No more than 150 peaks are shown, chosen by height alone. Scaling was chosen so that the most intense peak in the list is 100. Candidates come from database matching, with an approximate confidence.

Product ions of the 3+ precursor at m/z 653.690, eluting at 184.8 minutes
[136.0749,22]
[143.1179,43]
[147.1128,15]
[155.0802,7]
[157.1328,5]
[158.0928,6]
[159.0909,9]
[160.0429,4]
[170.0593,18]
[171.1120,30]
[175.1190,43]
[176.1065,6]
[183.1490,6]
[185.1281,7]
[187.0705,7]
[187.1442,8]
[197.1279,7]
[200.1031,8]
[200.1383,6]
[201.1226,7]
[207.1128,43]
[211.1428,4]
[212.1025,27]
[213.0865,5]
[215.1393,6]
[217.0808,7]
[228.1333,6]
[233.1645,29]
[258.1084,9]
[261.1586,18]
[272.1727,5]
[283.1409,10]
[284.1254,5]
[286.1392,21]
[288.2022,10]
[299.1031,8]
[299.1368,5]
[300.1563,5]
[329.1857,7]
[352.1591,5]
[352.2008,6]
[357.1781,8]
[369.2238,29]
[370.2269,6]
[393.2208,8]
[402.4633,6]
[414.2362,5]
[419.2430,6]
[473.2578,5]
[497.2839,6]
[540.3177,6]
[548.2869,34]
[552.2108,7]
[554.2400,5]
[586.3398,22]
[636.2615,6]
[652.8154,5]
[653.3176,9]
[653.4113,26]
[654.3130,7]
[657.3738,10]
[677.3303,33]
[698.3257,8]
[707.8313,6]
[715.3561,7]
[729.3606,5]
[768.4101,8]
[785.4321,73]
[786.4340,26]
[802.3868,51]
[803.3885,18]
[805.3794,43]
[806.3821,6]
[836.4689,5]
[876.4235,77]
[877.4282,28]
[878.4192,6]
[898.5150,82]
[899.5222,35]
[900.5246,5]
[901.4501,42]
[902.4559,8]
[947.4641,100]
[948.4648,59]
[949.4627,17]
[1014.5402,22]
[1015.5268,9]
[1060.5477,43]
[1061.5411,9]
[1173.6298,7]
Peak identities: 175.12: y1, 288.20: y2, 419.24: y3, 548.29: y4, 677.33: y5, 805.38: y6, 876.42: y7, 947.46: y8, 1060.55: y9, 1173.63: y10, 473.26: b5, 586.34: b6, 657.37: b7, 329.19: b7 2+, 785.43: b8, 393.22: b8 2+, 898.52: b9, 158.09: y1-NH3, 200.10: b4-NH3 2+, 768.41: b8-NH3, 143.12: internal-GI-CO, 157.13: internal-IA-CO, 171.11: internal-GI, 185.13: internal-IA, 228.13: internal-GGI, 258.11: internal-QE, 786.43: b8 iso1, 806.38: y6 iso1, 877.43: y7 iso1, 899.52: b9 iso1, 900.52: b9 iso2, 948.46: y8 iso1, 949.46: y8 iso2
Best candidate: KMVGGIAQIIAAQEEMLR with an M+1 precursor
Probability correct: 90%
Molecular formula: C84H148N24O25S2
Matched intensity: 58%
Source protein: Talin-1 (TLN1, Q9Y490)
Taxon: Homo sapiens
Measured neutral mass: 1958.048 Da (M+1 peak)
Order not fixed by the main ion series: K1-G5

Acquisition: Sample: Homo sapiens. Extracellular matrix remodelling in varicose saphenous veins was compared with normal saphenous veins using proteomics. ECM proteins were sequentially extracted with NaCl and guanidine hydrochloride from tissue of six patients per group. Recorded for this sample: material: saphenous vein tissue; clinical group: normal saphenous vein; extract: 4 M guanidine hydrochloride extract. Fragmentation by HCD.